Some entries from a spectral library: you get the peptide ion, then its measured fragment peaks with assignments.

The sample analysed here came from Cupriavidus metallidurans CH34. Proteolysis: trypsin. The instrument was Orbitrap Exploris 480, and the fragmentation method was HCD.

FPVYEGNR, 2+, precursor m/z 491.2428
110.071	55	?
115.086	29	?
120.081	999	immonium F
129.102	355	?
130.086	118	?
136.076	292	immonium Y
138.055	125	?
143.118	102	?
147.113	208	?
155.082	37	?
158.093	50	y1-NH3
169.133	257	?
171.113	45	?
175.119	159	y1
197.128	113	?
217.134	68	a2
219.081	34	?
221.127	32	?
226.154	92	?
233.165	490	?
235.108	247	?
245.127	81	b2
246.181	114	?
249.123	32	?
253.075	103	?
261.160	149	?
262.150	78	?
263.103	36	?
281.071	57	?
284.139	32	?
312.156	104	?
318.144	32	?
319.173	431	?
332.125	42	?
346.183	55	y3
382.116	53	?
416.185	30	?
417.170	63	?
417.709	58	y7²⁺
425.708	47	?
434.199	314	?
435.142	41	?
453.155	97	?
475.225	75	y4
524.192	98	?
533.267	132	?
557.331	60	?
561.297	98	?
603.274	32	?
615.369	31	?
620.299	214	?
621.295	59	?
632.337	79	?
636.292	57	?
638.289	356	y5
677.325	35	?
719.368	156	?
721.347	544	?
731.337	78	?
737.357	211	y6
810.430	35	?
834.416	77	y7
850.406	41	?
868.417	96	?
Certainty: 99%